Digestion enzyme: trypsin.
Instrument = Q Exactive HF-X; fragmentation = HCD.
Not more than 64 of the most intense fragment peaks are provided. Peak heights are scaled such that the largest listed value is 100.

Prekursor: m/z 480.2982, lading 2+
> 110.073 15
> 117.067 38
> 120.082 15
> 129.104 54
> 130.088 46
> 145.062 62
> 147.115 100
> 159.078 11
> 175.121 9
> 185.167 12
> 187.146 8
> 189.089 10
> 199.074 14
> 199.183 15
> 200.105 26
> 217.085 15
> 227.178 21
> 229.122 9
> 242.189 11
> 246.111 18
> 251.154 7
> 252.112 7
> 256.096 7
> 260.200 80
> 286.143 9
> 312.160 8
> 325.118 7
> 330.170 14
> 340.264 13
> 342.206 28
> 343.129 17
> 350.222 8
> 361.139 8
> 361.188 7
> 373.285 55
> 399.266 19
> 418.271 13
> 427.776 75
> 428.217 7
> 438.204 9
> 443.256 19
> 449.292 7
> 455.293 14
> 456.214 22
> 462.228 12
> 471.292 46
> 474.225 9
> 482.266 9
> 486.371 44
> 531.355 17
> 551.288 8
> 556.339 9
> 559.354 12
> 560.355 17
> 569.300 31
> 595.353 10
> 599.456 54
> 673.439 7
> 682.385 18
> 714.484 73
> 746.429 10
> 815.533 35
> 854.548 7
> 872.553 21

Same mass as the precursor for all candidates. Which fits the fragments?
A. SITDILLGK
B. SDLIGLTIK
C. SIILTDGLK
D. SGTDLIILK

Chosen: D (SGTDLIILK). Series b and y, matched ions: 2 for A, 4 for B, 3 for C and 12 for D.

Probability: 99%
Peak assignments: 147.12 is y1; 260.20 is y2; 373.29 is y3; 486.37 is y4; 599.46 is y5; 714.48 is y6; 815.53 is y7; 872.55 is y8; 145.06 is b2; 246.11 is b3; 361.14 is b4; 474.23 is b5; 129.10 is y1-H2O; 130.09 is y1-NH3; 242.19 is y2-H2O; 399.27 is y7-H2O++; 854.55 is y8-H2O; 427.78 is y8-H2O++; 343.13 is b4-H2O; 456.21 is b5-H2O; 569.30 is b6-H2O; 682.39 is b7-H2O; 117.07 is a2; 471.29 is precursor-H2O++; 159.08 is internal GT; 189.09 is internal TD-CO; 199.07 is internal TD-H2O; 199.18 is internal LI-CO; 217.09 is internal TD; 227.18 is internal LI; 229.12 is internal DL; 312.16 is internal TDL-H2O; 330.17 is internal TDL; 340.26 is internal LII; 342.21 is internal DLI; 443.26 is internal TDLI; 455.29 is internal DLII